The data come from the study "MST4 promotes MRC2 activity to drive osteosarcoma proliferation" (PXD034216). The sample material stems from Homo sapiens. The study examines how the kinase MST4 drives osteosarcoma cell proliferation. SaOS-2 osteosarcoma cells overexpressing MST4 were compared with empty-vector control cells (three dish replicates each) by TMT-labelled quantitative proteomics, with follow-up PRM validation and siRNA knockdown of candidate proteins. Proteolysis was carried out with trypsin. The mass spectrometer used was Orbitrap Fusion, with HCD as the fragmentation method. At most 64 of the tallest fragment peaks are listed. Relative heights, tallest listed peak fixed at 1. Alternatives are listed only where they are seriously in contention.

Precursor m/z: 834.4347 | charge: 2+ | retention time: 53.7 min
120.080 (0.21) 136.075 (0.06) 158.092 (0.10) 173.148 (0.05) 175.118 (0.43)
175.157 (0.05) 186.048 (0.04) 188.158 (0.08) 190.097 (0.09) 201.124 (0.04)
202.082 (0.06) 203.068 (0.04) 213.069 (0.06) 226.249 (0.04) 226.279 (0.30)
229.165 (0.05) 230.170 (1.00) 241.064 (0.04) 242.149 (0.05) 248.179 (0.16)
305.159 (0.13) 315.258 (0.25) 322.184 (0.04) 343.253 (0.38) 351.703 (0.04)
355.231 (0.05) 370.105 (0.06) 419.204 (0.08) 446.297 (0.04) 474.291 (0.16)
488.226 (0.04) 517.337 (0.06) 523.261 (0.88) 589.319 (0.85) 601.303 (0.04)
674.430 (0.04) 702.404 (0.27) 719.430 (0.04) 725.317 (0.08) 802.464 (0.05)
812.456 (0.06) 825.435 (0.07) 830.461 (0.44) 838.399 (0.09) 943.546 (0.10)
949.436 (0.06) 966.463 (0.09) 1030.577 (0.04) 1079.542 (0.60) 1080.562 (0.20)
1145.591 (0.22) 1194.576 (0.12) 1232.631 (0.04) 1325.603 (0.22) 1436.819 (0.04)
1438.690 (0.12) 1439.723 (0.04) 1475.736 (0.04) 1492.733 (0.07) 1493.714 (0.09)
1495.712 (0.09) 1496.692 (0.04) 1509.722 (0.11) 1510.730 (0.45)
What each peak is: 175.118 (y1 +R), 322.184 (y2 +F), 523.261 (y4 +SN), 725.317 (y6 +SD), 838.399 (y7 +L), 966.463 (y8 +Q), 1079.542 (y9 +L), 1194.576 (y10 +D), 1325.603 (y11 +M), 343.253 (b1 +(tmt)-L), 474.291 (b2 +M), 589.319 (b3 +D), 702.404 (b4 +L), 830.461 (b5 +Q), 943.546 (b6 +L), 1030.577 (b7 +S), 1145.591 (b8 +D), 1232.631 (b9 +S), 158.092 (y1-17), 305.159 (y2-17), 419.204 (y3-17), 949.436 (y8-17), 812.456 (b5-18), 1475.736 (b11-18), 315.258 (a1), 446.297 (a2), 802.464 (a5), 825.435 (prec-18^2+), 201.124 (int. LS), 202.082 (int. SN), 242.149 (int. LQ), 355.231 (int. LQL), 120.080 (F immonium), 230.170 (cleaved tag)
Assignment: (tmt)-LMDLQLSDSNFR
Match confidence: 99%
Next best: none
Modifications: a TMT 6/10/11-plex tag on the N-terminus
Formula: C69[13C]4H119N18[15N]O23S
Error: -0.2 ppm
Bond coverage: 11 of 11
From protein: THO complex subunit 1 (THOC1, Q96FV9)
Observed mass: 1666.855 Da
Residues whose order the peaks leave open: none